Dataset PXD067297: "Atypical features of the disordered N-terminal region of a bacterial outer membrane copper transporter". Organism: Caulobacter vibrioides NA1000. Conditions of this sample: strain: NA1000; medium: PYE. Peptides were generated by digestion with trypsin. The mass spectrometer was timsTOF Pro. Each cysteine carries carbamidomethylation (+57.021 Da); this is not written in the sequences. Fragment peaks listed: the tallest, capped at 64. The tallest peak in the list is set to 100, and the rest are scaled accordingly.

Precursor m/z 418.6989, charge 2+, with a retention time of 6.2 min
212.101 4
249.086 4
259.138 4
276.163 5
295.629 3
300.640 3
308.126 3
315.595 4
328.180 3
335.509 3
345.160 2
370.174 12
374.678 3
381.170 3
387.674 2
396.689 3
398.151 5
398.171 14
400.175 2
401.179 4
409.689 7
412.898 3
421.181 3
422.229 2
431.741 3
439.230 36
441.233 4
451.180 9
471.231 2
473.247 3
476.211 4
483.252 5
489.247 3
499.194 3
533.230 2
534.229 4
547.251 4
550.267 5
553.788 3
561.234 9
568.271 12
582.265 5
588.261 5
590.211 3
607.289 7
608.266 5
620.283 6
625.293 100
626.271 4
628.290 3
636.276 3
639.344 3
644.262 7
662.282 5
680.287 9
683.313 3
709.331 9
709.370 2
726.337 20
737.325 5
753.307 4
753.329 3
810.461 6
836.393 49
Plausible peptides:
1) QT[Dehydrated]GEYTR (35%)
Assignments: b2+ 212.101, y2-NH3+ 259.138, y2+ 276.163, a4+ 370.174, b4+ 398.171, p-H2O++ 409.689, y3+ 439.230, int. GEYT 451.180, y4-H2O+ 550.267, b5+ 561.234, y4+ 568.271, y5-H2O+ 607.289, y5-NH3+ 608.266, y5+ 625.293, b6-H2O+ 644.262, b6+ 662.282, p+ 836.393